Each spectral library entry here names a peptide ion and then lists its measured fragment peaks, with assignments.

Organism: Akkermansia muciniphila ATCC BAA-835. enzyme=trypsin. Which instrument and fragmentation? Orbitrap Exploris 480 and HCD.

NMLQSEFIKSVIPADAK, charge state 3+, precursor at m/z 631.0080
104.053	20	imm M
120.081	58	imm F
129.102	98	y1-H2O
136.075	17	?
143.118	16	?
145.097	25	?
147.113	17	y1
169.133	17	?
170.092	64	?
173.092	15	?
175.119	50	?
218.096	58	a2
218.150	30	y2
246.091	29	b2
345.140	13	int QSE
359.176	19	b3
501.267	79	y5
519.258	36	?
587.328	18	?
613.344	20	?
614.333	51	?
672.389	17	?
698.368	14	?
702.892	21	y13(2+)
725.384	15	?
726.362	38	?
758.409	25	y14-NH3(2+)
766.921	27	y14(2+)
785.477	13	?
789.431	18	?
800.454	29	y8
807.393	19	?
823.463	49	y15(2+)
841.386	41	?
854.946	17	?
893.978	14	?
911.490	20	?
928.546	24	y9
940.456	15	?
1037.509	100	?
ID confidence: very high

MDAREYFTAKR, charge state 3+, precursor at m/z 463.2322
104.053	19	imm M
120.081	14	imm F
129.102	16	?
130.086	6	?
136.076	7	imm Y
147.113	9	?
169.097	10	?
175.119	13	y1
197.129	15	?
215.139	62	?
225.124	5	?
243.134	7	?
254.161	7	?
282.181	6	?
342.203	34	?
369.666	7	?
374.252	8	y3
381.209	8	y9(3+)
398.748	6	?
414.770	5	?
430.246	6	?
454.261	41	?
475.299	17	y4
478.279	5	?
531.326	9	?
555.302	9	?
571.309	20	y9(2+)
619.817	6	y10-H2O(2+)
620.312	6	y10-NH3(2+)
622.367	6	y5
628.823	44	y10(2+)
644.409	8	?
666.378	6	?
683.399	100	?
733.412	5	?
757.496	9	?
761.411	7	?
766.320	8	b6
779.426	5	?
828.540	5	?
ID confidence: very high

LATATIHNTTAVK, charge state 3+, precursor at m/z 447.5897
110.071	41	imm H
129.102	100	y1-H2O
130.086	42	y1-NH3
145.097	26	int AT-CO
147.113	72	y1
157.133	84	a2
173.092	33	int AT
175.119	27	?
183.076	19	?
185.128	42	b2
200.103	28	?
215.139	16	int TI
246.181	17	y2
274.140	15	int TAT
385.711	42	y7(2+)
442.252	18	y8(2+)
450.767	23	?
492.777	33	y9(2+)
506.283	17	?
507.616	18	?
507.950	22	?
515.290	30	?
519.304	15	?
528.295	31	y10(2+)
540.307	19	?
540.825	17	?
562.824	15	?
571.830	82	?
578.820	56	y11(2+)
582.289	16	?
605.333	31	y12-H2O(2+)
614.338	34	y12(2+)
627.346	42	?
633.357	44	y6
667.277	15	?
770.415	82	y7
883.492	34	y8
900.526	20	?
911.461	15	?
984.555	20	y9
ID confidence: very high